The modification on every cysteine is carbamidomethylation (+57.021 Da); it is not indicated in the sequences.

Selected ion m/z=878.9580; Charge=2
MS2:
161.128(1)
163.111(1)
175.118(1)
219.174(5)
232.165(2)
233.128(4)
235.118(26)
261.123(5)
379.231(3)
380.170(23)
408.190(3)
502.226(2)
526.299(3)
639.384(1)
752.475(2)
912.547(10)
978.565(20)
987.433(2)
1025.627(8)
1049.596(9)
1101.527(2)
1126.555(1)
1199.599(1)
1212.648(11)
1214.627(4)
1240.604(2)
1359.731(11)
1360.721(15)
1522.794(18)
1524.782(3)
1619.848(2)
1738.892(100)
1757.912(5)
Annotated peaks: nothing assigned
Leading candidate: no reliable match

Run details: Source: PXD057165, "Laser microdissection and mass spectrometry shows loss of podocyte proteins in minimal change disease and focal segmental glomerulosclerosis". Taxonomy: Homo sapiens. Sample details: material: kidney glomeruli (laser-microdissected, FFPE biopsy); clinical group: primary focal segmental glomerulosclerosis. The digestion used trypsin. The instrument in this experiment was Q Exactive.